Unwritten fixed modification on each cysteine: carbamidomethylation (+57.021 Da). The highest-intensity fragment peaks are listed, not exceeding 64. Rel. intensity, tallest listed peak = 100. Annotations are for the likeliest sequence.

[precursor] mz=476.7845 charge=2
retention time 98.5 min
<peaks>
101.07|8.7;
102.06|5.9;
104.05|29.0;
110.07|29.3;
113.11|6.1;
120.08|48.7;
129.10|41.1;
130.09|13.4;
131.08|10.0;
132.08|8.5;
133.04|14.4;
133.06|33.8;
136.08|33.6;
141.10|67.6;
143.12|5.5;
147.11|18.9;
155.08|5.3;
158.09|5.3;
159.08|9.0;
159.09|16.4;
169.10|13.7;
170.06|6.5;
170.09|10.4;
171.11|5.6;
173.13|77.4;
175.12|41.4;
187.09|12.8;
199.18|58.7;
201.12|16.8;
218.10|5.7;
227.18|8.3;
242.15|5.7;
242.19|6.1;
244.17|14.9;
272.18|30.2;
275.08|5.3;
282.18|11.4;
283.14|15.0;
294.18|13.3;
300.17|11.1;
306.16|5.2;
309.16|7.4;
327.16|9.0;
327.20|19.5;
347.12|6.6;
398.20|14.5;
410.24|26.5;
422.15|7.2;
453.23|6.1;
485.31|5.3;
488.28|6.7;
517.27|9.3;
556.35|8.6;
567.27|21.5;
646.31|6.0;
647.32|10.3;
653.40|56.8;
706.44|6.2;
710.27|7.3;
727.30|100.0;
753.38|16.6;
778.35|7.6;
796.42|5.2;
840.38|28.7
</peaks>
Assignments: y(1) +K (147.11), y(2) +P (244.17), y(4) +LQ (485.31), y(5) +A (556.35), y(6) +P (653.40), y(6) 2+ (327.20), b(2) +IW (300.17), y(1)-H2O (129.10), y(1)-NH3 (130.09), a(2) (272.18), imm Q (101.07), imm W (159.09)
Shortlist:
1. IWPALQPK: 98%
PTMs: none; Elemental formula: C47H73N11O10; Monoisotopic mass: 951.5542 Da; Share of listed intensity explained: 21%; Protein match: Serine/threonine-protein kinase WNK2 (WNK2, Q9Y3S1); Residues: 546-553; Protein's organism: Homo sapiens; Order not fixed by the main ion series: I1-W2, L5-Q6
Likely co-fragmented peptide: LLCNFMR/2 at m/z 477.24, with y(1) (175.12), b(2) (227.18), y(2) (306.16), y(3) (453.23), y(4) (567.27), y(5) (727.30), y(6) (840.38)

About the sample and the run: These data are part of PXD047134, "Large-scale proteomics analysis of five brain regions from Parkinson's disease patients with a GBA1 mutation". The sample under study is from Homo sapiens. Protease for the digest: trypsin. Instrument = Q Exactive HF; fragmentation = HCD.